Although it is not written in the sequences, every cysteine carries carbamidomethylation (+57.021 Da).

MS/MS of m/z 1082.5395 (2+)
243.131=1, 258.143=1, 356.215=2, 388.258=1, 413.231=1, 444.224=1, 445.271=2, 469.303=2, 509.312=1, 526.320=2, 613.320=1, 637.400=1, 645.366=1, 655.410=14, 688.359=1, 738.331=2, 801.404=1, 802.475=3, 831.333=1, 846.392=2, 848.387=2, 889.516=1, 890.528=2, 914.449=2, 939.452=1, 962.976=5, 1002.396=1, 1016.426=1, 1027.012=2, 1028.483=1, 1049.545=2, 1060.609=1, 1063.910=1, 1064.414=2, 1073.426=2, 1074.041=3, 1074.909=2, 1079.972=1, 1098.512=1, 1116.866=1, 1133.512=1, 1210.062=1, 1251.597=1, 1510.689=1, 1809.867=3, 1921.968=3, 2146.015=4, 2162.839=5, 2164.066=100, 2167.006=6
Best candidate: LELLGCDINSCSFPLGLQK
Posterior probability: 99%
PTMs: only the fixed ones | Formula: C94H154N24O30S2 | Monoisotopic mass: 2163.0704 Da | Mass error: -2.8 ppm | Bonds covered: 12 of 18 | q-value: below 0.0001 | Observed mass: 2163.064 Da | Order taken from the database: L1-E2, C6-I8, P14-L15, L17-K19
Marked peaks: 243.131 -> b2, 258.143 -> y2-NH3, 356.215 -> b3, 388.258 -> y3, 444.224 -> LLGC internal, 445.271 -> y4, 469.303 -> b4, 526.320 -> b5, 655.410 -> y6, 802.475 -> y7, 848.387 -> y15^2, 889.516 -> y8, 914.449 -> b8, 1028.483 -> b9, 1049.545 -> y9, 1074.041 -> prec-NH3^2, 1098.512 -> b10-NH3, 1921.968 -> y17, 2164.066 -> prec

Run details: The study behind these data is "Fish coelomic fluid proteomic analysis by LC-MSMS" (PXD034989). Protease: trypsin. Acquisition was done on timsTOF Pro.